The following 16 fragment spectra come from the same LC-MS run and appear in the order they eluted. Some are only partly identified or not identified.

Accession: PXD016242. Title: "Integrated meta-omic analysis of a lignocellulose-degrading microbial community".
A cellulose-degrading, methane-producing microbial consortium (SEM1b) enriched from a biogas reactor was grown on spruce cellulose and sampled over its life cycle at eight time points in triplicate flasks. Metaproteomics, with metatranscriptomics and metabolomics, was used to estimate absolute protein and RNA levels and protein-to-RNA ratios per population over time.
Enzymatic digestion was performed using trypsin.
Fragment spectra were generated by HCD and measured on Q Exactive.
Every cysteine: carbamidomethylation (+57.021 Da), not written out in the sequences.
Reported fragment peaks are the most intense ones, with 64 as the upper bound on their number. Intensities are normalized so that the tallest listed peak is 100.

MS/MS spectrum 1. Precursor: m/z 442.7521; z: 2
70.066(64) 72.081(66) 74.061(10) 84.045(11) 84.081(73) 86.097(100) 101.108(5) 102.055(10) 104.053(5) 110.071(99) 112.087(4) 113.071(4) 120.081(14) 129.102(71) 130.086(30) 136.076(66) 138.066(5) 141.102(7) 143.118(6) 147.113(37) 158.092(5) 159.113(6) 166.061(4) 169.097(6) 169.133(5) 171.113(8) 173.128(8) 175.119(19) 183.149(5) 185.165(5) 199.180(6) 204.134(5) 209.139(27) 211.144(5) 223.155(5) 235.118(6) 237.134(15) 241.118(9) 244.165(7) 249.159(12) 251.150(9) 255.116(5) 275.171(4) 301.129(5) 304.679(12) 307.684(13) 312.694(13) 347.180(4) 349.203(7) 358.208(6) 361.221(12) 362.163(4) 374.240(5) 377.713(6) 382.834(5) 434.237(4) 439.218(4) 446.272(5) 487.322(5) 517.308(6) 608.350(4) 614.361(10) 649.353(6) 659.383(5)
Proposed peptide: YPHLVAGK
Probability correct: 95%
Modified residues: none | Chemical formula: C42H65N11O10 | Species: Coprothermobacter proteolyticus
Annotation: y1 (147.11), y2 (204.13), y3 (275.17), y4 (374.24), y5 (487.32), y5++ (244.17), y6++ (312.69), y7++ (361.22), y1-H2O (129.10), y1-NH3 (130.09), prec-NH3++ (434.24), int(VA-CO) (143.12), int(VA) (171.11), int(HL-CO) (223.16), int(PH) (235.12), int(HL) (251.15), immonium P (70.07), immonium V (72.08), immonium K-NH3 (84.08), immonium L/I (86.10), immonium K (101.11), immonium H (110.07), immonium Y (136.08)

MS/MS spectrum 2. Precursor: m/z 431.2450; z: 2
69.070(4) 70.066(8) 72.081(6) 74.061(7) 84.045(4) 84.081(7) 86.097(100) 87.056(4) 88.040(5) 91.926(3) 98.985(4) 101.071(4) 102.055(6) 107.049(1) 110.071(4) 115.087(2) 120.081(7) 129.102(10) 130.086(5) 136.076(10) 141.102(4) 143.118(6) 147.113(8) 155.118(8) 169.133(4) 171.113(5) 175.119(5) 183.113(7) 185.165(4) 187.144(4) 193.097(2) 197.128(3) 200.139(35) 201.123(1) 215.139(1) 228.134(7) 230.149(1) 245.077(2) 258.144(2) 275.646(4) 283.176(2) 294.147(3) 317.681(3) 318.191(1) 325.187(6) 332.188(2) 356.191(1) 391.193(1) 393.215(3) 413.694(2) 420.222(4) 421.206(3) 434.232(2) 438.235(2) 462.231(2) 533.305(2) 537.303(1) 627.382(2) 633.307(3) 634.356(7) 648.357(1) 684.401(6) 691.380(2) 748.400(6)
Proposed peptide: not identified

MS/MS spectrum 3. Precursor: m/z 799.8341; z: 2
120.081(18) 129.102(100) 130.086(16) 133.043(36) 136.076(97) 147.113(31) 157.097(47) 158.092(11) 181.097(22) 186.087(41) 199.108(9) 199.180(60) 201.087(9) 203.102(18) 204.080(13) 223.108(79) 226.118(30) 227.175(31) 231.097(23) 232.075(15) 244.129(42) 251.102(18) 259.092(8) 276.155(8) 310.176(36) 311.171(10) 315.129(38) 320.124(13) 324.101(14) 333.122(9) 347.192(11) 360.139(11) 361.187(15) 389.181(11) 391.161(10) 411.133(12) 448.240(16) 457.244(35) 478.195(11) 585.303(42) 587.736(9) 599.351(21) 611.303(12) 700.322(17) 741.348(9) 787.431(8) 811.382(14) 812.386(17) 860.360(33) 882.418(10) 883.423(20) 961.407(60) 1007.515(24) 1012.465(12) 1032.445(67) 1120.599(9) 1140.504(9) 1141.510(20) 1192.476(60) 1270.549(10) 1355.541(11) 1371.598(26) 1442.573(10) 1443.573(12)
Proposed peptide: no reliable match

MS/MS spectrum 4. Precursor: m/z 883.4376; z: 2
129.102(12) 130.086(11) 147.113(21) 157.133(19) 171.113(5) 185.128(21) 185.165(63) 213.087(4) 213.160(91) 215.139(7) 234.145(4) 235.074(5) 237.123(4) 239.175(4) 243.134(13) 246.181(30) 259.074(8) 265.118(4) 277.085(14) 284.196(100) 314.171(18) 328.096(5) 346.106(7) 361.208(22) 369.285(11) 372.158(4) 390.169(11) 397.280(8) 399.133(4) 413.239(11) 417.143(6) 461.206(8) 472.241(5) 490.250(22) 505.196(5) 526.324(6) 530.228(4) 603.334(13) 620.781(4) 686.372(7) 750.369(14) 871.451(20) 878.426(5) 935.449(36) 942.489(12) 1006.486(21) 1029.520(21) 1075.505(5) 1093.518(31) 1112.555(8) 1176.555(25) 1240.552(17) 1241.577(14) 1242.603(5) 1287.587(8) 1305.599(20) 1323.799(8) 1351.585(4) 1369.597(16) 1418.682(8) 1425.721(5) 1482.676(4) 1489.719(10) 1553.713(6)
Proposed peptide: IVALEM(ox)SAGQM(ox)IEDVK
Probability correct: 99%
Modified residues: oxidation on M6 and oxidation on M11 | Chemical formula: C74H128N18O27S2 | Species: Coprothermobacter proteolyticus
Annotation: y1 (147.11), y2 (246.18), y3 (361.21), y4 (490.25), y5 (603.33), y6 (750.37), y7 (878.43), y8 (935.45), y9 (1006.49), y10 (1093.52), y11 (1240.55), y11++ (620.78), y12 (1369.60), y13 (1482.68), y14 (1553.71), b2 (213.16), b3 (284.20), b4 (397.28), b5 (526.32), y1-H2O (129.10), y1-NH3 (130.09), y4-H2O (472.24), y6-CH4SO (686.37), y8-CH4SO (871.45), y9-CH4SO (942.49), y10-CH4SO (1029.52), y10-H2O (1075.51), y11-CH4SO (1176.56), y12-CH4SO (1305.60), y12-H2O (1351.59), y13-CH4SO (1418.68), y14-CH4SO (1489.72), a2 (185.17), a4 (369.29), int(AL-CO) (157.13), int(VA) (171.11), int(AL) (185.13), int(LE-CO) (215.14), int(M(ox)S) (235.07), int(LE) (243.13), int(EM(ox)-H2O) (259.07), int(EM(ox)) (277.09), int(ALE) (314.17), int(LEM(ox)-H2O) (372.16), int(LEM(ox)) (390.17), int(VALE) (413.24), int(ALEM(ox)) (461.21), int(M(ox)IED) (505.20)

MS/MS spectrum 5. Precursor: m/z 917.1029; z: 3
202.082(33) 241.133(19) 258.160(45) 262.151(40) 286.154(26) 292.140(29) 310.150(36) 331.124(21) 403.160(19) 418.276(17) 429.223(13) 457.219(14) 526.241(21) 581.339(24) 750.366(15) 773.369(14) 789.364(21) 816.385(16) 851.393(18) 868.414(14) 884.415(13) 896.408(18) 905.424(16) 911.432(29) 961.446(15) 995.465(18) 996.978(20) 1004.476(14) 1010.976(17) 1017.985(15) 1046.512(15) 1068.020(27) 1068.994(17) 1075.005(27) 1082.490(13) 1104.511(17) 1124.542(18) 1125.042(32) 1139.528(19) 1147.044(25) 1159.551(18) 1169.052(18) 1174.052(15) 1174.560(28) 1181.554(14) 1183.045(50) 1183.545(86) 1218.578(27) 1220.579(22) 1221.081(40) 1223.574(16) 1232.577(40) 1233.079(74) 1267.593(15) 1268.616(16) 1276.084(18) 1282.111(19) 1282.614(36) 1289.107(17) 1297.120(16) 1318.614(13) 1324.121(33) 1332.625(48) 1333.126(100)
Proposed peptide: not identified

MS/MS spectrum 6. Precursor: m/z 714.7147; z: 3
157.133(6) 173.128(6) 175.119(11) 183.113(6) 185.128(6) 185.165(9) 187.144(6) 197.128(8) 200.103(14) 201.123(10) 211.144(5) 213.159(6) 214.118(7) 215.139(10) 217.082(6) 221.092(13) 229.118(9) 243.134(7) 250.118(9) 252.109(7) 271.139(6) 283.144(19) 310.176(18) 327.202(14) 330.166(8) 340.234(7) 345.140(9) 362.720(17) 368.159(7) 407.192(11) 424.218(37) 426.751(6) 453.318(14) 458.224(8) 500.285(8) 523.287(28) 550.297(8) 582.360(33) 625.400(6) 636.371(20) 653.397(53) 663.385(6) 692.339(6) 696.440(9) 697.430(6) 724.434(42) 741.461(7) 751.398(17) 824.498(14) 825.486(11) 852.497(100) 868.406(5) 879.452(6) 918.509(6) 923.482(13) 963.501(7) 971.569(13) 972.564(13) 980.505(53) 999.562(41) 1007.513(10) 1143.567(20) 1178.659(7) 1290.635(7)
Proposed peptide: none found

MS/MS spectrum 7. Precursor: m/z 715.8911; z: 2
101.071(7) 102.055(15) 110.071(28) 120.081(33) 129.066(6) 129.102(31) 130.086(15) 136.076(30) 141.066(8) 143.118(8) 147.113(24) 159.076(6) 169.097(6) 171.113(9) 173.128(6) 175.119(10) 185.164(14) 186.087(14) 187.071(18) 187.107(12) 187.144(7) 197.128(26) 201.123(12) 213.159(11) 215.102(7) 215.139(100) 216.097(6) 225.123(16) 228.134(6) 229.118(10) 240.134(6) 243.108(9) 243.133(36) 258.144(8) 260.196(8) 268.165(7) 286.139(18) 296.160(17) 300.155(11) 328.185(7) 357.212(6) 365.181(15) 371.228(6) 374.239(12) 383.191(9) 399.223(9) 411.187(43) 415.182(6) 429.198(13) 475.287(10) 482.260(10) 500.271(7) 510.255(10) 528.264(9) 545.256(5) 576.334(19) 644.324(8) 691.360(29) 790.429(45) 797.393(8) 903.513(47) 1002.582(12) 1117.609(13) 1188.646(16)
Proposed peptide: unassigned

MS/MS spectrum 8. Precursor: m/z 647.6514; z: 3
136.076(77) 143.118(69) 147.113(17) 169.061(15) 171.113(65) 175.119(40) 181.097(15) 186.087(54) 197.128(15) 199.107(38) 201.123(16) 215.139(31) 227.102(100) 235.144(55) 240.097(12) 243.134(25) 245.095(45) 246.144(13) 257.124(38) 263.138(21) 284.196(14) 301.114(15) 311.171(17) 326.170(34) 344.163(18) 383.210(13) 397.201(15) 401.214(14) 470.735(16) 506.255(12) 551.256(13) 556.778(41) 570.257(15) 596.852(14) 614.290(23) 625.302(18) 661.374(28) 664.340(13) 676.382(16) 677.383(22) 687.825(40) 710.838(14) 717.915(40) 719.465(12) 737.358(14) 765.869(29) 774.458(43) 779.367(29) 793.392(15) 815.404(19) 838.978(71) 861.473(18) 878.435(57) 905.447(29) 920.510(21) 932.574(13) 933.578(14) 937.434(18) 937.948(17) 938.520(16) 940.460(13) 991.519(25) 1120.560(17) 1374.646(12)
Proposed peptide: unassigned

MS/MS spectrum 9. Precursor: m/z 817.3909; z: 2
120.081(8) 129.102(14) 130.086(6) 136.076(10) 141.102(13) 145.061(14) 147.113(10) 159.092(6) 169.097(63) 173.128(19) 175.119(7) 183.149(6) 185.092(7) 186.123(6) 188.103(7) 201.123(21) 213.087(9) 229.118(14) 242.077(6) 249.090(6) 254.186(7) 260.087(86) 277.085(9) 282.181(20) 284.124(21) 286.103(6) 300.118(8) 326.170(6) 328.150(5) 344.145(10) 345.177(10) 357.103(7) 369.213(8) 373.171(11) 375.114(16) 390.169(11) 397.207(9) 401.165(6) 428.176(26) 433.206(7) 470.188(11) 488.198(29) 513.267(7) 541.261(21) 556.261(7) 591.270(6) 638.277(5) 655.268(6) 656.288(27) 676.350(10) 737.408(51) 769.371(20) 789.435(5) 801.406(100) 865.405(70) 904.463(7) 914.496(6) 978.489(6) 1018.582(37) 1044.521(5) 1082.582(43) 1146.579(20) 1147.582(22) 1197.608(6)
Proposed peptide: SGDLDPAIPIWM(ox)M(ox)R
Probability correct: 99%
Modified residues: oxidation on M12 and oxidation on M13 | Chemical formula: C71H112N18O22S2 | Species: Coprothermobacter proteolyticus
Annotation: y1 (175.12), y4 (655.27), y6 (865.41), y7 (978.49), y9 (1146.58), b2 (145.06), b3 (260.09), b4 (373.17), b5 (488.20), b7 (656.29), b8 (769.37), y4-CH4SO (591.27), y6-CH4SO (801.41), y7-CH4SO (914.50), y9-CH4SO (1082.58), y10-CH4SO (1197.61), b3-H2O (242.08), b5-H2O (470.19), b7-H2O (638.28), b11-H2O (1147.58), a4 (345.18), int(PAI) (282.18), int(DPA) (284.12), int(LDP) (326.17), int(DLD) (344.15), int(LDPA) (397.21), int(GDLD) (401.17), immonium W (159.09)

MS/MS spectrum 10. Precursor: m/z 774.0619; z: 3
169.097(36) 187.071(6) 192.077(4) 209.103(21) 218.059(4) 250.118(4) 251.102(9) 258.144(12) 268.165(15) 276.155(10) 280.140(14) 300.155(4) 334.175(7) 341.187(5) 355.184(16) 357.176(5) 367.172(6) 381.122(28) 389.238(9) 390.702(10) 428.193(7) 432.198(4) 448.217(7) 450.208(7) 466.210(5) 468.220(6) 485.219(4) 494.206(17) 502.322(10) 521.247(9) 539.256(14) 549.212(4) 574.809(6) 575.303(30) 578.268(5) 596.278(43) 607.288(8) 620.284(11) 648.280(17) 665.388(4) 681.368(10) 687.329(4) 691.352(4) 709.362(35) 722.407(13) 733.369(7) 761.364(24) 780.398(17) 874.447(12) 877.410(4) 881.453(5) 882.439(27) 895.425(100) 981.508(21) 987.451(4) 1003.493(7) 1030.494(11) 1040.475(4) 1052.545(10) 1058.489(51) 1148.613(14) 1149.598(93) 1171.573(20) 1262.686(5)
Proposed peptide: no confident match
A peptide near this m/z would explain some peaks: AHASTAGLADYLPAVCGYLIQK/3 at m/z 773.73, with b2 (209.10), b3 (280.14), b4 (367.17), b5 (468.22), b6 (539.26), b7 (596.28), b8 (709.36), b9 (780.40), y7 (881.45), b10 (895.43), b11 (1058.49), y10 (1148.61), b12 (1171.57)

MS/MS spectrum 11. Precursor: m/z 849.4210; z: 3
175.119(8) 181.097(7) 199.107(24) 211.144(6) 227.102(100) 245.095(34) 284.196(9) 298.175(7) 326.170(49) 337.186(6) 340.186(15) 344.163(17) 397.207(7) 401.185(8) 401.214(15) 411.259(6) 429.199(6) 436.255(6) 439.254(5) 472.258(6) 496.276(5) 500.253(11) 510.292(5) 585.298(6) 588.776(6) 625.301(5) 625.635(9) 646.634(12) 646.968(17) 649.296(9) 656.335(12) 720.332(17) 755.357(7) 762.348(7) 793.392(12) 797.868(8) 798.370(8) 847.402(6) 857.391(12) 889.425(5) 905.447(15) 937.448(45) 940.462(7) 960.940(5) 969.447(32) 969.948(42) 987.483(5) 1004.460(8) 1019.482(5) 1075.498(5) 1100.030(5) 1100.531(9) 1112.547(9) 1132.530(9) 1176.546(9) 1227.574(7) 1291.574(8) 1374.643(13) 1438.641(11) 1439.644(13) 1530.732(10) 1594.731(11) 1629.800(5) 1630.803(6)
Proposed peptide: AVLPEVPM(ox)VGVFDTAFHATM(ox)PER
Probability correct: 99%
Modified residues: oxidation on M8 and oxidation on M20 | Chemical formula: C114H176N28O34S2 | Species: Coprothermobacter proteolyticus
Annotation: y1 (175.12), y3 (401.21), y5 (649.30), y6 (720.33), y7 (857.39), y7++ (429.20), y8 (1004.46), y9 (1075.50), y10 (1176.55), y10++ (588.78), y11 (1291.57), y12 (1438.64), y14 (1594.73), y14++ (797.87), y15++ (847.40), y17++ (969.45), b3 (284.20), b5 (510.29), y5-CH4SO (585.30), y6-CH4SO (656.34), y7-CH4SO (793.39), y8-CH4SO (940.46), y10-CH4SO (1112.55), y11-CH4SO (1227.57), y12-CH4SO (1374.64), y14-CH4SO (1530.73), y15-CH4SO (1629.80), y17-CH4SO++ (937.45), y17-NH3++ (960.94), int(PEV) (326.17), int(LPE) (340.19), int(VPM(ox)) (344.16), int(PM(ox)VG) (401.19), int(VLPE) (439.25), int(PM(ox)VGV) (500.25), y14++ iso1 (798.37), y17++ iso1 (969.95), y12 iso1 (1439.64), y15-CH4SO iso1 (1630.80)

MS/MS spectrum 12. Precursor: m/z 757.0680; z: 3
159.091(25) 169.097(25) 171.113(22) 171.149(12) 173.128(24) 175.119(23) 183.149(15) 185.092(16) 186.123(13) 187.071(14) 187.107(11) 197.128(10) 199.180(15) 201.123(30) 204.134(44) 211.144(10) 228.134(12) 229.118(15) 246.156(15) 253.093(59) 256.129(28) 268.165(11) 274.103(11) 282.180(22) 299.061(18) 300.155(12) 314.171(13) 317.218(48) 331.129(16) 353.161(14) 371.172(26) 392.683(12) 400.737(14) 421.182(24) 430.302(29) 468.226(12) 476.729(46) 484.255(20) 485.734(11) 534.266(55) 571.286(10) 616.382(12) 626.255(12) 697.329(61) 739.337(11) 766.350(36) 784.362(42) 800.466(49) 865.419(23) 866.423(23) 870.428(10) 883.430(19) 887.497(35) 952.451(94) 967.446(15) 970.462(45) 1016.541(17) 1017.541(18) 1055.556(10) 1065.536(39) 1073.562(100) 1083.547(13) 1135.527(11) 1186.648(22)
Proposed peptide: not identified

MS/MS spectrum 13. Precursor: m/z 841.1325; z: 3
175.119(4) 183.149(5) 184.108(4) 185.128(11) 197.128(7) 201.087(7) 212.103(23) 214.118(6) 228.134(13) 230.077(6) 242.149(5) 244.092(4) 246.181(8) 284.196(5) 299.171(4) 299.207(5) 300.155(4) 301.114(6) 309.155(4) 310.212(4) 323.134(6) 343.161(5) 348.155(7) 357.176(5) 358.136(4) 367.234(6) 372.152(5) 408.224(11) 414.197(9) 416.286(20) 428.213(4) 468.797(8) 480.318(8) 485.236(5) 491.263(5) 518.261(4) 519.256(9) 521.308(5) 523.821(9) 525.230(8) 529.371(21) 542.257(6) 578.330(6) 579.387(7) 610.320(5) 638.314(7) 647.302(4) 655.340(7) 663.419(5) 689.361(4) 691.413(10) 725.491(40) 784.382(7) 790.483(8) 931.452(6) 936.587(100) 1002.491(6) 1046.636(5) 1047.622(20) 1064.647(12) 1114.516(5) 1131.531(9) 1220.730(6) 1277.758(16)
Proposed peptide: unidentified

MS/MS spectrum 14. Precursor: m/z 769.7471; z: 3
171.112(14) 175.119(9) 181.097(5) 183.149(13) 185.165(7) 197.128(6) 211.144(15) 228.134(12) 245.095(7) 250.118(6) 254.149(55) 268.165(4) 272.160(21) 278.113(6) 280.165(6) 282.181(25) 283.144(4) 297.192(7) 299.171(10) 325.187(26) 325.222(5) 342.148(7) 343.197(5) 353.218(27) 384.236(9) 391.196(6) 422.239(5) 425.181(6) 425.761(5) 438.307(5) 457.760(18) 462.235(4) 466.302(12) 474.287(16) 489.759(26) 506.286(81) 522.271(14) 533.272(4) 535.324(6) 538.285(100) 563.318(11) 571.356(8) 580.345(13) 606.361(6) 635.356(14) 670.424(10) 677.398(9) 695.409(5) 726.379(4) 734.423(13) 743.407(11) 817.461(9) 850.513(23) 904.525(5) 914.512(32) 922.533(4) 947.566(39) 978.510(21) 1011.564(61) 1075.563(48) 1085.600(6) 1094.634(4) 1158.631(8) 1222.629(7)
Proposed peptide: GLTAPLAALNYFPPM(ox)VISM(ox)IR
Probability correct: 99%
Modified residues: oxidation on M15 and oxidation on M19 | Chemical formula: C106H171N25O28S2 | Species: Acetivibrio thermocellus
Annotation: y1 (175.12), y4 (522.27), y5 (635.36), y6 (734.42), y8 (978.51), y8++ (489.76), y9 (1075.56), y9++ (538.29), y10 (1222.63), b2 (171.11), b3 (272.16), b4 (343.20), b8 (695.41), b10 (922.53), b11 (1085.60), y5-CH4SO (571.36), y6-CH4SO (670.42), y7-CH4SO (817.46), y8-CH4SO (914.51), y8-CH4SO++ (457.76), y9-CH4SO (1011.56), y9-CH4SO++ (506.29), y10-CH4SO (1158.63), b3-H2O (254.15), b4-H2O (325.19), b5-H2O (422.24), b6-H2O (535.32), b7-H2O (606.36), b8-H2O (677.40), b10-H2O (904.53), int(PL-CO) (183.15), int(PL) (211.14), int(LN) (228.13), int(PM(ox)) (245.10), int(NY-CO) (250.12), int(NY) (278.11), int(APL) (282.18), int(ALN) (299.17), int(PPM(ox)) (342.15), int(APLA) (353.22), int(LNY) (391.20), int(NYF) (425.18), int(ALNY) (462.24), int(PLAAL) (466.30), int(PLAALN) (580.35)

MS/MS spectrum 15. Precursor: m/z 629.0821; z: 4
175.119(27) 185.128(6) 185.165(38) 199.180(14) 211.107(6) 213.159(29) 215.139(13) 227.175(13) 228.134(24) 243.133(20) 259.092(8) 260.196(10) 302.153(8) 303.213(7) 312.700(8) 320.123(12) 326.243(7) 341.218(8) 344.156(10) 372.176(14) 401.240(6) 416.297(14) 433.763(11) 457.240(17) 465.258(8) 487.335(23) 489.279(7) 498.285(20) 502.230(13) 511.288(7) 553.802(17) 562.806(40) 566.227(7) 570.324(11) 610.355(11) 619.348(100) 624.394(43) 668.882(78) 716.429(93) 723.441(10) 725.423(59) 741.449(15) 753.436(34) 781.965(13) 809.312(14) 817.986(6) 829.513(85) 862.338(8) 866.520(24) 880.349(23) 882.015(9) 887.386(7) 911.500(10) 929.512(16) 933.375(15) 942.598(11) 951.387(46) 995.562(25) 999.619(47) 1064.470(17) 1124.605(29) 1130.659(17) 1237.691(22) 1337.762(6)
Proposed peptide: no confident match

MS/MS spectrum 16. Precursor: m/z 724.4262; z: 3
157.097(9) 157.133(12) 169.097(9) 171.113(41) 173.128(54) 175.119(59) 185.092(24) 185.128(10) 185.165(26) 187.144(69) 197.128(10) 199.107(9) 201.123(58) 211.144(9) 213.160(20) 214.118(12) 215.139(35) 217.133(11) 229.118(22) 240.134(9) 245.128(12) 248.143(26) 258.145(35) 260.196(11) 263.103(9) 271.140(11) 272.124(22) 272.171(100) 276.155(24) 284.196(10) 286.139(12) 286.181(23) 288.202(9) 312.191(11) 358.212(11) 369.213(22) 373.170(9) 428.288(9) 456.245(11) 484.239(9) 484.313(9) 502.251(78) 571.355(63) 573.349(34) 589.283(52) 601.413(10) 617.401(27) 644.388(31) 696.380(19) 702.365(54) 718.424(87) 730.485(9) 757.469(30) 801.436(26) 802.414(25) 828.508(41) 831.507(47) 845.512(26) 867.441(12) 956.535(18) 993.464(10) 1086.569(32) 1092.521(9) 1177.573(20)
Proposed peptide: no confident match
A peptide near this m/z would explain some peaks: VNGFIAEALAVGDLVLSPEEK/3 at m/z 724.40, with b2 (214.12), b3 (271.14), y2 (276.16), y4 (502.25), y5 (589.28), y6 (702.37), y7 (801.44), b8 (802.41), y10 (1086.57)